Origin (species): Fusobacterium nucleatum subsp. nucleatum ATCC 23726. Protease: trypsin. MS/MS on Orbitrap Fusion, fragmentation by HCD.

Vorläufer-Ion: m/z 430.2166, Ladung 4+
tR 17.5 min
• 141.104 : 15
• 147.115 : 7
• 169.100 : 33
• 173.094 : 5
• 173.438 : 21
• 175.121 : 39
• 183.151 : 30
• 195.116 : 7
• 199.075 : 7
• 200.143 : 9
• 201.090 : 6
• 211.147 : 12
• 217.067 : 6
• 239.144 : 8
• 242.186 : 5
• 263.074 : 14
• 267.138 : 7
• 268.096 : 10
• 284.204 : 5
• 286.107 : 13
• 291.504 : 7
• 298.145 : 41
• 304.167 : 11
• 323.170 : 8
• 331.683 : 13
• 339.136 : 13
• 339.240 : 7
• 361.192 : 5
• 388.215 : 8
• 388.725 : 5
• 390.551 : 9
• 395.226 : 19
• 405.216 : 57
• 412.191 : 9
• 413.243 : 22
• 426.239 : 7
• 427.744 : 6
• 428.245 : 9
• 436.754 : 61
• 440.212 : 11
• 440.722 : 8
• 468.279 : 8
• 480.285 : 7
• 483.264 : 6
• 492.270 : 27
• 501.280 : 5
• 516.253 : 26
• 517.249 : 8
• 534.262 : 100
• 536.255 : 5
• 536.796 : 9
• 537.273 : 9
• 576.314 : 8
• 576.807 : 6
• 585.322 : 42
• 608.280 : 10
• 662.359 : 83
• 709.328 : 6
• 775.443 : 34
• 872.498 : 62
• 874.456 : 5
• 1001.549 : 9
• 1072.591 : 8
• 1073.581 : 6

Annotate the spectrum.
y4 534.262, y5 662.359, y7 872.498, y7²⁺ 436.754, y3 405.216, y10²⁺ 585.322, int(PAE) 298.145, y1 175.121, y6 775.443, int(PA) 169.100, int(PL-CO) 183.151, y8-H2O²⁺ 492.270, y4-H2O 516.253, int(PA-CO) 141.104, b2 263.074, y5²⁺ 331.683, b3-CH4SO 286.107, int(PL) 211.147, y2 304.167, y8 1001.549, y10³⁺ 390.551, y9²⁺ 536.796, int(AK) 200.143, y5-NH3²⁺ 323.170, y9 1072.591, y10-H2O²⁺ 576.314, int(KPAE) 426.239, b2-CH4SO 199.075, y7³⁺ 291.504, y7-H2O²⁺ 427.744, y10-NH3²⁺ 576.807, int(AE) 201.090, int(AE-CO) 173.094, y8²⁺ 501.280

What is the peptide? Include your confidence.
M[Oxidation]DSAKPAEPLKETER [very high]

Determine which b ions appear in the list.
b2.